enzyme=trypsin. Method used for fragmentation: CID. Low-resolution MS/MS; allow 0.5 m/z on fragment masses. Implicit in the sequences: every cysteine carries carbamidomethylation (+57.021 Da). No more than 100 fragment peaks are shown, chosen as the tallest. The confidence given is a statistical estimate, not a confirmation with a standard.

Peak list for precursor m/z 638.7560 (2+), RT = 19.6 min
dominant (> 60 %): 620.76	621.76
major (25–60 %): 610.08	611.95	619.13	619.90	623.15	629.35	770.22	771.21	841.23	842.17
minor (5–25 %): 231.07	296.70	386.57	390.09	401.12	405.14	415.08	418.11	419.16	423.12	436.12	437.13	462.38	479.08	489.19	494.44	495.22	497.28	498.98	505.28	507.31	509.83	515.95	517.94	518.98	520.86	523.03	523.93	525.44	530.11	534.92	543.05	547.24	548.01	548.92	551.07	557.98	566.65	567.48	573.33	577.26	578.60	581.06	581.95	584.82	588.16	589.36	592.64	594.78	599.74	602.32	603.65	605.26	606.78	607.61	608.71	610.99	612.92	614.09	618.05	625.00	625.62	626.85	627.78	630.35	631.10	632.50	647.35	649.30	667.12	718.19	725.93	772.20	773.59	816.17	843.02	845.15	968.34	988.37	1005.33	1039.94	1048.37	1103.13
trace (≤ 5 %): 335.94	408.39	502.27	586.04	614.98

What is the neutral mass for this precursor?
1275.497 Da, where the mass equals 2 times (m/z − 1.00728).

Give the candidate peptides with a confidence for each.
SGGSFACSSCTR
Probability correct: 99%

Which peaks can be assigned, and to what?
b5-H2O or y3-H2O 418.11, b5 or y3 436.12, b6-H2O 489.19, y4 523.03, y10++ 566.65, y5 610.08, parent-H2O++ 629.35, b7 667.12, y6 770.22, y6 13C 771.21, y7 841.23, y8 988.37

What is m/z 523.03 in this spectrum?
The peak at m/z 523.03 is y4: the last 4 residues (SCTR), charge 1+.

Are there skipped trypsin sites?
None present.

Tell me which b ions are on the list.
b7.